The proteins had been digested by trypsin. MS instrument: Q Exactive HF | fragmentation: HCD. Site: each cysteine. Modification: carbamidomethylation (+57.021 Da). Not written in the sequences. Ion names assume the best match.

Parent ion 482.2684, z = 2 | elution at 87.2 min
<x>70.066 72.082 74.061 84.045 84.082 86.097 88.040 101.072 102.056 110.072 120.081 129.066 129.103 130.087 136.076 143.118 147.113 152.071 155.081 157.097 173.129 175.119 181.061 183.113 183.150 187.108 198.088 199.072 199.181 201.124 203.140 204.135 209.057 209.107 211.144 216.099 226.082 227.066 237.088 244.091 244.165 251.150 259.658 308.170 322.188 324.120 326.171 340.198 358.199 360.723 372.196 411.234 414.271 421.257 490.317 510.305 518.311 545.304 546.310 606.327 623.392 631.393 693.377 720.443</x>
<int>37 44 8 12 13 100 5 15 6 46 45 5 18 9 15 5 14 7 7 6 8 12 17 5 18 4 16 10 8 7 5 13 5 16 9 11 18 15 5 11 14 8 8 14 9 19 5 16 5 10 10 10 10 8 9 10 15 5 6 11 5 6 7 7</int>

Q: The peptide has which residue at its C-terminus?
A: Alanine, A.

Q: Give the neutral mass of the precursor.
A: First m/z − 1.00728, then × 2: 962.522 Da.

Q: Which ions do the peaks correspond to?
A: 203.140 = y2 +LA; 340.198 = y3 +H; 411.234 = y4 +A; 510.305 = y5 +V; 623.392 = y6 +L; 720.443 = y7 +P; 360.723 = y7(2+); 244.091 = b2 +QD; 322.188 = y3-H2O; 226.082 = b2-H2O; 227.066 = b2-NH3; 324.120 = b3-NH3; 606.327 = b6-H2O; 372.196 = b7-H2O(2+); 101.072 = a1; 216.099 = a2; 183.150 = internal PL-CO; 211.144 = internal PL; 251.150 = internal HL; 308.170 = internal VAH; 326.171 = internal DPL; 421.257 = internal LVAH; 518.311 = internal PLVAH; 631.393 = internal PLVAHL; 70.066 = Imm-P; 72.082 = Imm-V; 84.045 = Imm-Q-NH3; 86.097 = Imm-L/I; 88.040 = Imm-D; 110.072 = Imm-H

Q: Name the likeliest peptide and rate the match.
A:
1) QDPLVAHLA: 0.99